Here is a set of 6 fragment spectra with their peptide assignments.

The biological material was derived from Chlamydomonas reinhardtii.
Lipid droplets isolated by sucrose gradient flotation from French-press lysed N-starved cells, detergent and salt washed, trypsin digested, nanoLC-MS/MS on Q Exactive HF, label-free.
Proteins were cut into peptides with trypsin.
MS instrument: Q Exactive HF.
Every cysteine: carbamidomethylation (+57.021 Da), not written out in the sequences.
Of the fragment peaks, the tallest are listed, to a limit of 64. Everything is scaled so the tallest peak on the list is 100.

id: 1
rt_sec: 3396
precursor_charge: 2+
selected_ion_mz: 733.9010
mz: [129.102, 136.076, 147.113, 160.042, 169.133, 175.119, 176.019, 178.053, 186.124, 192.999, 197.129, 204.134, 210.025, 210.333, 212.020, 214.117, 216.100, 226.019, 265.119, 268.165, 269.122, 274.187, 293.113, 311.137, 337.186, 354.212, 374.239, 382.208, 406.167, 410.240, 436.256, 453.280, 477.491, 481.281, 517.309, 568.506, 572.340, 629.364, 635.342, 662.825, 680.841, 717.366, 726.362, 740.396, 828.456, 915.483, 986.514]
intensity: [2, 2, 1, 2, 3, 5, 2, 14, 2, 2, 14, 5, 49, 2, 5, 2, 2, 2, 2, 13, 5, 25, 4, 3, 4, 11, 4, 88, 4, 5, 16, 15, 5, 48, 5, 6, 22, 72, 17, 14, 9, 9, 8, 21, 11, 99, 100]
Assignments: 129.10: y1-18; 147.11: y1; 169.13: a2; 186.12: y2-18; 197.13: b2; 204.13: y2; 214.12: internal NV; 268.17: b3; 354.21: a4; 374.24: y4; 382.21: b4; 453.28: a5; 481.28: b5; 572.34: y6; 629.36: y7; 740.40: y8-17; 828.46: y9; 915.48: y10
Top hit: (+26.02)-LGANVASAQGPTGLGK (prob. 0.90)
Precursor mass error: -1.0 ppm
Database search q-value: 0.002

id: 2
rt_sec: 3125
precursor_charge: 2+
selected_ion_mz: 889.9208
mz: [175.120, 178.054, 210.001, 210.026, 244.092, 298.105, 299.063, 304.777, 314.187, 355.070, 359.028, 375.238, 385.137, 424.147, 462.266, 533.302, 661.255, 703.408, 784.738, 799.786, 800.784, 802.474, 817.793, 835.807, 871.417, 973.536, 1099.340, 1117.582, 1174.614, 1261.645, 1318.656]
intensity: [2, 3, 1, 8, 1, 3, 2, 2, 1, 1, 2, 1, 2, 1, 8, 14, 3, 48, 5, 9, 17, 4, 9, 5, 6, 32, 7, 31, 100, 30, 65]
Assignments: 175.12: y1; 244.09: internal DAG; 298.11: b3-18; 375.24: y3; 462.27: y4; 533.30: y5; 703.41: y7; 802.47: y8; 973.54: y10; 1117.58: y12; 1174.61: y13; 1261.65: y14; 1318.66: y15
Top hit: EDAGSGSGGSGNVGLASSLR via the M+1 peak (prob. 0.99)
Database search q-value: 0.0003

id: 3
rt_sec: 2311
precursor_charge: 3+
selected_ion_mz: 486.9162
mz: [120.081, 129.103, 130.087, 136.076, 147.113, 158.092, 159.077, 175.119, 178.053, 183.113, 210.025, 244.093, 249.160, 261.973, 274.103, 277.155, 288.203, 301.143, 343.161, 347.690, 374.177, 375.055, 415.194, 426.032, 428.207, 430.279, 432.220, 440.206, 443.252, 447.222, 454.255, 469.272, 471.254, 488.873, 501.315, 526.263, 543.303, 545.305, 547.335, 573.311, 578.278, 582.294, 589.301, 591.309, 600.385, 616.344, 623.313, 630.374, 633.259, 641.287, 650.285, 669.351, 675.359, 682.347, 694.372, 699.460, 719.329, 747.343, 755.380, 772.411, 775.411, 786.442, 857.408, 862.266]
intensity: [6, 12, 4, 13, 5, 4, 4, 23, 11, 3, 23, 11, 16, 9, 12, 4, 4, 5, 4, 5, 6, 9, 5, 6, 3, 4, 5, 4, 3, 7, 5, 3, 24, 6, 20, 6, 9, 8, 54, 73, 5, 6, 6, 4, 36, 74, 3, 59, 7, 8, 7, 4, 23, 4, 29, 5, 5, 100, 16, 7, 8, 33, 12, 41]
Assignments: 158.09: y1-17; 175.12: y1; 374.18: y5^2; 415.19: y3-17; 432.22: y3; 471.25: b4; 633.26: y4-17; 650.29: y4; 747.34: y5
Top hit: LKNDIQPW(+31.99)QER (prob. 0.90)
Precursor mass error: +0.3 ppm
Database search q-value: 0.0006

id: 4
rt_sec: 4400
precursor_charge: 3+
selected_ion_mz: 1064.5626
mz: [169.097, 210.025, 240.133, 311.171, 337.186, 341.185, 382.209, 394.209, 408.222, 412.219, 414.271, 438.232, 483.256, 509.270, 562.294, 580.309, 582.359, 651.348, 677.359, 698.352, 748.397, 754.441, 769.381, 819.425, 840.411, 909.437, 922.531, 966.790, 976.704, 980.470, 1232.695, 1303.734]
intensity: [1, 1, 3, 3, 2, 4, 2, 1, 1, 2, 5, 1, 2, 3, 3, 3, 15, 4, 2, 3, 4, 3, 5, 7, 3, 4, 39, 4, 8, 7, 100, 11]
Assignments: 169.10: internal AP; 240.13: b3; 311.17: b4; 337.19: internal APAP; 382.21: b5; 408.22: internal PAAAP; 412.22: internal PTAAA; 414.27: y4; 438.23: internal PAPTA; 483.26: internal PTAAAA; 509.27: internal PAPTAA; 582.36: y6; 698.35: b9; 754.44: y8; 769.38: b10; 840.41: b11; 909.44: b12-18; 922.53: y10; 980.47: b13-18; 1232.70: y14; 1303.73: y15
Top hit: AAPAAASSAAASAAAPAPAPTAAAAPAAAPATAPAPAVK via the M+1 peak (prob. 0.90)
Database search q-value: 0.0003

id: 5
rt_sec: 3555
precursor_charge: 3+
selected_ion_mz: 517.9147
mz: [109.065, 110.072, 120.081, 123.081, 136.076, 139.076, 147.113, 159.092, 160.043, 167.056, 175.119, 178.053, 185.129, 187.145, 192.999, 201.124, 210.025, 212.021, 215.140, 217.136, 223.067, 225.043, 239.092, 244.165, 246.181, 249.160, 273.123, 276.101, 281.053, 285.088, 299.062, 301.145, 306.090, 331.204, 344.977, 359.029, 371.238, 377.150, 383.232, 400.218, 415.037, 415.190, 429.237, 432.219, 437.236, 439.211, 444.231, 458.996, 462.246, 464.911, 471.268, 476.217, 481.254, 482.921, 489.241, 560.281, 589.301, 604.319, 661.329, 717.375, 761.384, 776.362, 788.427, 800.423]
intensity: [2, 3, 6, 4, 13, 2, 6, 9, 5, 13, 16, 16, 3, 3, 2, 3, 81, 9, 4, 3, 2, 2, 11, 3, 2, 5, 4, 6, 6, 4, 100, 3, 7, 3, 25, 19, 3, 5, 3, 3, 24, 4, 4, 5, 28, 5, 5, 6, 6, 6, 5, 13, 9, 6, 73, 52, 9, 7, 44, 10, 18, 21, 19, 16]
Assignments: 159.09: imm(W); 175.12: y1; 201.12: b2; 377.15: internal TM(+15.99)Q; 415.19: y3-17; 432.22: y3; 476.22: b4; 489.24: y4; 560.28: y5; 589.30: b5; 661.33: y6; 776.36: y7
Top hit: VTM(+15.99)QIWDTAGQER via the M+1 peak (prob. 0.99)
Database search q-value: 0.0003

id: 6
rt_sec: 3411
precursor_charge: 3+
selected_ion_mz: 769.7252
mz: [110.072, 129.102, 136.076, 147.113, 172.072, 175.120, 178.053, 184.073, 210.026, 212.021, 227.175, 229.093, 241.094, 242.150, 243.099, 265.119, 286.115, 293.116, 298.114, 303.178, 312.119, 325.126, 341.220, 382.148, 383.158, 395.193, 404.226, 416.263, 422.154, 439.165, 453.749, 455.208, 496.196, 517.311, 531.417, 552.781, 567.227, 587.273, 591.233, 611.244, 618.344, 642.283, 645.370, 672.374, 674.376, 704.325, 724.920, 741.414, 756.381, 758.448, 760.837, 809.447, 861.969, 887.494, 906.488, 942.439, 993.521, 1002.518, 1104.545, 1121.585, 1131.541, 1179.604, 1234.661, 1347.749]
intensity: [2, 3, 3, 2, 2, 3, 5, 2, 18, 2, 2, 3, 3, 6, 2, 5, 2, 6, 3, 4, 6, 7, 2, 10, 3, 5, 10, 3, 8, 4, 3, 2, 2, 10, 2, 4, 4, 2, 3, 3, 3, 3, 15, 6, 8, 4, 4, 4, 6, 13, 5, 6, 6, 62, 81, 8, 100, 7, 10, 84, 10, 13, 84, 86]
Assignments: 110.07: imm(H); 172.07: b3; 175.12: y1; 227.18: internal LL; 229.09: b4; 242.15: internal LQ; 286.12: b5; 303.18: y2; 325.13: b6-18; 382.15: b7-18; 416.26: y3; 439.17: b8-18; 453.75: y7^2; 496.20: b9-18; 552.78: y9-17^2; 567.23: b10-18; 672.37: y5; 674.38: y11^2; 809.45: y6; 906.49: y7; 993.52: y8; 1104.55: y9-17; 1121.59: y9; 1234.66: y10; 1347.75: y11
Top hit: GGGGGGGGGASTSVLLQSPHQQLQR via the M+1 peak (prob. 0.99)
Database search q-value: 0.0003